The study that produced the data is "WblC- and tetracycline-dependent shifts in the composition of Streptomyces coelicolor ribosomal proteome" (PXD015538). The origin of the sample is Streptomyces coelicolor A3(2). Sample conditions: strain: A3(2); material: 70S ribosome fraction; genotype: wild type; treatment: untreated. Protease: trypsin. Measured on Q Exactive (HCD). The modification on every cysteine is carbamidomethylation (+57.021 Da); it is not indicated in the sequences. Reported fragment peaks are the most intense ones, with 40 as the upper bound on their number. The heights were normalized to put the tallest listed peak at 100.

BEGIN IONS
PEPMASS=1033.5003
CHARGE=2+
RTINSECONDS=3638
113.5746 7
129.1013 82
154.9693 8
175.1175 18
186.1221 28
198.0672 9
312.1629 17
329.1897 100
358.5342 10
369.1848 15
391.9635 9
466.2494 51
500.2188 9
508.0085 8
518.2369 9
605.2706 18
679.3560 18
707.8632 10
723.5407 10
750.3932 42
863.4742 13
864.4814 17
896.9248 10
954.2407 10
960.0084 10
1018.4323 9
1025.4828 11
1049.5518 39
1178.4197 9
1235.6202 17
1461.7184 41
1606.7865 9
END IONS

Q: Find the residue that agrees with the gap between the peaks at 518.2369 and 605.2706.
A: They sit 87.0337 apart, and that matches serine (S) (residue mass 87.0320).

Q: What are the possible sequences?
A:
  MGSGKGSPEWWIANVHPGR [0.99]

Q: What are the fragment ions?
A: y3 = 329.1897 | y4 = 466.2494 | y7 = 750.3932 | y12 = 1461.7184 | y9 = 1049.5518 | int GK = 186.1221 | y6 = 679.3560 | y1 = 175.1175 | b7 = 605.2706 | y3-NH3 = 312.1629 | y10 = 1235.6202 | y8 = 863.4742 | b6 = 518.2369 | b6-H2O = 500.2188